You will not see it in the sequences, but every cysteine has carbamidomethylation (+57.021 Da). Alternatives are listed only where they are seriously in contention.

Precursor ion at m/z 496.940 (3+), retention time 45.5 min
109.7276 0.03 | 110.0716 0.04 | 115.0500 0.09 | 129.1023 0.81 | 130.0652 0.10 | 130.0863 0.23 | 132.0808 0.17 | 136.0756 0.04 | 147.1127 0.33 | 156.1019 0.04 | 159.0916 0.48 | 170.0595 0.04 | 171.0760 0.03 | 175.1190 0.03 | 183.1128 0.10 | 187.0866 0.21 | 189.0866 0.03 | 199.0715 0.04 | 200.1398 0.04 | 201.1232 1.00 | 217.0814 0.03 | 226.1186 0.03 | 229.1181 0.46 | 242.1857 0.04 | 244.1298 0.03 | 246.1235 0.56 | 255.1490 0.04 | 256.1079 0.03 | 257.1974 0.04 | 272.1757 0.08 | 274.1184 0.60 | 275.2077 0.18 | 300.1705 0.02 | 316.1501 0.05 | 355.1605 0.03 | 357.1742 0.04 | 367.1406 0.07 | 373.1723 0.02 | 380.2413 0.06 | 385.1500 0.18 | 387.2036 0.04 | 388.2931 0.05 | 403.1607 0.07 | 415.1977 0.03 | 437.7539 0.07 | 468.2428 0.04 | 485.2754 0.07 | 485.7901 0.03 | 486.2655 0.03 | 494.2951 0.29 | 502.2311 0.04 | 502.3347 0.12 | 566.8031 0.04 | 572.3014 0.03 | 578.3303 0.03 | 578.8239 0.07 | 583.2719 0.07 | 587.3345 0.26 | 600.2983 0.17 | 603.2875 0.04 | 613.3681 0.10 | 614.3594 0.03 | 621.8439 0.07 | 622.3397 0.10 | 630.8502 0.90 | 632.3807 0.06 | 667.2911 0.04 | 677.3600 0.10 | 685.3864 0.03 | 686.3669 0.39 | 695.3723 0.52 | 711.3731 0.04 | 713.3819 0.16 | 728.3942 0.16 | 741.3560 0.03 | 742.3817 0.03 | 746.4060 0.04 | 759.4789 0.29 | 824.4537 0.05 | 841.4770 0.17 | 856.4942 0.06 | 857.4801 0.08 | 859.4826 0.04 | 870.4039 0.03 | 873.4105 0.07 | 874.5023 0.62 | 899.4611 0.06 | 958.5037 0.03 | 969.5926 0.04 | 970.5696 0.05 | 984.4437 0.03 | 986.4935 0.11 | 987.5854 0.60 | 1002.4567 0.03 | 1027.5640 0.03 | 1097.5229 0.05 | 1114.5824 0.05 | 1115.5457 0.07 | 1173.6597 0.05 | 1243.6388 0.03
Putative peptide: VESWLDKENLKK
Match confidence: almost certain
Next best: none
Modifications: none
Chemical formula: C67H109N17O21
Monoisotopic mass: 1487.7984 Da
Explained intensity: 76%
Cleavages seen: 10 of 11
Protein match: Sialic acid-specific 9-O-acetylesterase (PBR_0354, D8DY05)
Protein positions: 207-218
Species: Segatella baroniae
Measured neutral mass: 1487.798 Da
Assigned peaks:
- y1, 147.1127
- y2, 275.2077
- y3, 388.2931
- y4, 502.3347
- y6, 759.4789
- y6^2, 380.2413
- y7, 874.5023
- y7^2, 437.7539
- y8, 987.5854
- y8^2, 494.2951
- y9, 1173.6597
- y9^2, 587.3345
- y10^2, 630.8502
- y11^2, 695.3723
- b2, 229.1181
- b3, 316.1501
- b4, 502.2311
- y1-H2O, 129.1023
- y1-NH3, 130.0863
- y2-H2O, 257.1974
- y5-H2O, 613.3681
- y7-H2O, 856.4942
- y7-NH3, 857.4801
- y9-H2O^2, 578.3303
- y9-NH3^2, 578.8239
- y10-H2O^2, 621.8439
- y10-NH3^2, 622.3397
- y11-H2O^2, 686.3669
- a2, 201.1232
- internal ES-CO, 189.0866
- internal ES-H2O, 199.0715
- internal ES, 217.0814
- internal LK, 242.1857
- internal DK, 244.1298
- internal SW-CO, 246.1235
- internal SW-H2O, 256.1079
- internal WL-CO, 272.1757
- internal SW, 274.1184
- internal WL, 300.1705
- internal DKE-H2O, 355.1605
- internal ENL, 357.1742
- internal DKE, 373.1723
- internal ESW-H2O, 385.1500
- internal SWL, 387.2036
- internal ESW, 403.1607
- internal WLD, 415.1977
- internal KENL, 485.2754
- imm. W, 159.0916

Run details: Sample species: Segatella baroniae B14. Digestion enzyme: trypsin. Instrument = Q Exactive HF; fragmentation = HCD.